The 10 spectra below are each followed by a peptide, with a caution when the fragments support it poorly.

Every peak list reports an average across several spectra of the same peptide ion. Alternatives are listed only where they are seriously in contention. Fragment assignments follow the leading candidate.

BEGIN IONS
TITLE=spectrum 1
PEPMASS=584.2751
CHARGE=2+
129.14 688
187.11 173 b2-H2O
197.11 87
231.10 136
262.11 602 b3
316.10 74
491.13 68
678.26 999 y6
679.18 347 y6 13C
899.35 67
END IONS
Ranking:
* GFGVESFGPDR - 0.60

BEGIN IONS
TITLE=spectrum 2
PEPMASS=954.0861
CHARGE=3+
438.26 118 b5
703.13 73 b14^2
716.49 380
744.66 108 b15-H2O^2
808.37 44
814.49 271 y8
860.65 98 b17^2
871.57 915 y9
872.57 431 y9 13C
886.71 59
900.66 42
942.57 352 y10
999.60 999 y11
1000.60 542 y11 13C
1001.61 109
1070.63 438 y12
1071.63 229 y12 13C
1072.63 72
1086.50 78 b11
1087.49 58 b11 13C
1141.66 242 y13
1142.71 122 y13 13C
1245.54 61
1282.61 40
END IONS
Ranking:
* GDGAHPGYSDEGTC[Carbamidomethyl]TVDAAGAGVGSGPELR - 0.90
Monoisotopic mass: 2859.2366 Da

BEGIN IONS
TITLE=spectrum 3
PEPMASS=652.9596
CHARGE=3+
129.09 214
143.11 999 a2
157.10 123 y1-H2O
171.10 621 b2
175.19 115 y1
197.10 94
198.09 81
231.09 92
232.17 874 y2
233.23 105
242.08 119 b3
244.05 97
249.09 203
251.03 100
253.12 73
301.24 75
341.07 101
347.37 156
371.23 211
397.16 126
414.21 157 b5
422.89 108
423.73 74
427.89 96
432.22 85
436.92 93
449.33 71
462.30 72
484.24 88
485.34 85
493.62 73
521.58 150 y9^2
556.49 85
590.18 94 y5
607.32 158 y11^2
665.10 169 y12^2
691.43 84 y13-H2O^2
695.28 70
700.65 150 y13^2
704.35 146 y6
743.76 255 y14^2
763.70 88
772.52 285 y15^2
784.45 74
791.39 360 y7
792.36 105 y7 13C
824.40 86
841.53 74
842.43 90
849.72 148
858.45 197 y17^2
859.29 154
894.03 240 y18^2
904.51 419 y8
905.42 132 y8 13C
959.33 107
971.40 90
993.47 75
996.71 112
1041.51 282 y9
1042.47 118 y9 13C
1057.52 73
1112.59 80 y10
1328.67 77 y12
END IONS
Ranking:
* GLAGDGSADTAHLSNNEN[Deamidated]GR - 0.99
Monoisotopic mass: 1955.8569 Da

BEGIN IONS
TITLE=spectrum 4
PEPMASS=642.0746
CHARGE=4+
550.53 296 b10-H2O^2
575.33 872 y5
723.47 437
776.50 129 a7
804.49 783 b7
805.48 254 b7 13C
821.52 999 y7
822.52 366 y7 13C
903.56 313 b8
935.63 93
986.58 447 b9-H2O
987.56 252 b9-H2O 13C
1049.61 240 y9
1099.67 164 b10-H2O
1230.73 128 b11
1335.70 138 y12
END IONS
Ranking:
* HHM[Oxidation]PADVVTIIGTQDIVFGEVDR - 0.90
Monoisotopic mass: 2564.2693 Da

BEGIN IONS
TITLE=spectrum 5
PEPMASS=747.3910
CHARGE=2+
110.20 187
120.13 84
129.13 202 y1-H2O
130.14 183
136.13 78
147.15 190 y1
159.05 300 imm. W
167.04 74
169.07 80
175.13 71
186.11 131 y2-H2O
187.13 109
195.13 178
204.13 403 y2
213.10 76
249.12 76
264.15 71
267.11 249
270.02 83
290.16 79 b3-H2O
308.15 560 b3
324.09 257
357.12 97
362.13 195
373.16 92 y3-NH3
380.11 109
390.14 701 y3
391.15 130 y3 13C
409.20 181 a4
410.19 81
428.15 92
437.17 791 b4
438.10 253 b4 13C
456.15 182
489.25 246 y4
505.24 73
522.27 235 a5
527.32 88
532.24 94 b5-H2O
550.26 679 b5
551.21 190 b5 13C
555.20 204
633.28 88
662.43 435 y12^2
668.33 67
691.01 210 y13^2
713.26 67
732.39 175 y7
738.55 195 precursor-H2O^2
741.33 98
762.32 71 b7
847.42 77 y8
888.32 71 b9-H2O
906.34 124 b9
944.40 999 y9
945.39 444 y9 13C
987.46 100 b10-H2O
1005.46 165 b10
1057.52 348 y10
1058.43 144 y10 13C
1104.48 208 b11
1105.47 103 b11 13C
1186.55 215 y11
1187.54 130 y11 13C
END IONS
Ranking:
* IGHELPDGSVVWGK - 0.99
Monoisotopic mass: 1492.7674 Da

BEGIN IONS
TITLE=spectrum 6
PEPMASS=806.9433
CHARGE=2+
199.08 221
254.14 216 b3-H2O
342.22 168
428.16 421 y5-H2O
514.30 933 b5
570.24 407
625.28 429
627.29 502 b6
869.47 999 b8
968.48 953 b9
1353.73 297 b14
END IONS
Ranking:
* ITGEILEIVAGADALAG - 0.90
Monoisotopic mass: 1611.8720 Da; Protein's organism: Zea mays

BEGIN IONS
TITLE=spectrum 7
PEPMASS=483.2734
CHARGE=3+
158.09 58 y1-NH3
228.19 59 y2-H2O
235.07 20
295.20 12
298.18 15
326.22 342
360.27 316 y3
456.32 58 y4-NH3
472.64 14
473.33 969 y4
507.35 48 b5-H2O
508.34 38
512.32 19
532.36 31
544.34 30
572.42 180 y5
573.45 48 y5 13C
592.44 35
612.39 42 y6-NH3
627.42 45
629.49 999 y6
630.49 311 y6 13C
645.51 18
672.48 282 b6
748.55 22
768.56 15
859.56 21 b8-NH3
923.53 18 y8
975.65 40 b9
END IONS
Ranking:
* KAPLDFFGVINAR - 0.99
Monoisotopic mass: 1446.7983 Da

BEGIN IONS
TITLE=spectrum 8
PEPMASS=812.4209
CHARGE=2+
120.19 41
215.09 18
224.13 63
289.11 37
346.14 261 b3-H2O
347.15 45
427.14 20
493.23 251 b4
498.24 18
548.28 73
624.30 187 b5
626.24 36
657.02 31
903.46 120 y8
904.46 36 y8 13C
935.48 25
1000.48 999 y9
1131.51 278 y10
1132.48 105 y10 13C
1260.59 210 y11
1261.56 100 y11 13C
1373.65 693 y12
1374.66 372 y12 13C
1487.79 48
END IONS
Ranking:
* HILEMPPMTAQVTR - 0.90
Monoisotopic mass: 1622.8273 Da

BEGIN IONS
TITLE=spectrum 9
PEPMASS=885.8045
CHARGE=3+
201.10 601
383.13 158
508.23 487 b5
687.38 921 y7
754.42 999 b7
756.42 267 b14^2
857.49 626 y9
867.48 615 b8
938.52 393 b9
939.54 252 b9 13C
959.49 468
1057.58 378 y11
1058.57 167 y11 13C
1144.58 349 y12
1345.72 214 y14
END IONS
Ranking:
* HSVIAVFIANEENSSVTGIGVDGLVK - 0.90
Monoisotopic mass: 2654.3915 Da

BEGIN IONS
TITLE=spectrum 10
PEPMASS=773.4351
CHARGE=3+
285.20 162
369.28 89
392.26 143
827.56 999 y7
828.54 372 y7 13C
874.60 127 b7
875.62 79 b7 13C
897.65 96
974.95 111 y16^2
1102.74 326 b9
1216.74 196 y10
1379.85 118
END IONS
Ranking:
* KLQLDYLDLYLIHFPVATR - 0.60

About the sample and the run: The material is from Zea mays. The fragmentation method was HCD. Expect fragment mass errors of up to 0.5 m/z.